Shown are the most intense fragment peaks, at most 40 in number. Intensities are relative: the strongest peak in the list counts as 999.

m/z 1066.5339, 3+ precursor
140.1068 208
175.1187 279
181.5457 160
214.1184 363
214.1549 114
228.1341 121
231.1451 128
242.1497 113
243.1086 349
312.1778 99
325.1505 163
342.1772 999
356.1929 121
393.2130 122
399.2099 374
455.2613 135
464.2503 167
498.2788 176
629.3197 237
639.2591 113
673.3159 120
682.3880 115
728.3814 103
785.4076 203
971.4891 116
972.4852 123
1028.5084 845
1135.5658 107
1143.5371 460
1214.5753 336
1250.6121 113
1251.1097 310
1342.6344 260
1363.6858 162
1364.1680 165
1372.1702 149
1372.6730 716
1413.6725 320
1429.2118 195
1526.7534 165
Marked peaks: y1 +R (175.1187), y2 +H (312.1778), y3 +S (399.2099), y4 +V (498.2788), y5 +M (629.3197), y6 +V (728.3814), y7 +G (785.4076), y8 +W (971.4891), y9 +G (1028.5084), y20^2+ (1135.5658), y22^2+ +TE (1250.6121), y25^2+ +GSV (1372.1702), b2 +VN (214.1184), b3 +Q (342.1772), b4 +I (455.2613), b3-17 (325.1505), internal QI-28 (214.1549), internal QI (242.1497), internal NQ (243.1086), internal NQI (356.1929), y8 iso1 (972.4852), y22^2+ iso1 (1251.1097)
First choice: VNQIGSVTESLQAC(+57.02)K(+57.02)LAQANGWGVMVSHR
Confidence in the match: weak
Precursor neutral mass: 3196.580 Da

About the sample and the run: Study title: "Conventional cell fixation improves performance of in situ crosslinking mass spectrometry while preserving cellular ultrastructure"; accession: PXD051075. Organisms in this study: Escherichia coli and Homo sapiens. Sample conditions: strain: A549; material: cells; treatment: no fixation; dose: 1 mM labeling reagent; time: 30 min labeling; medium: Ham's F-12K with 10% FBS. Proteins were subjected to digestion with trypsin. Fragmentation: HCD; instrument: Orbitrap Eclipse.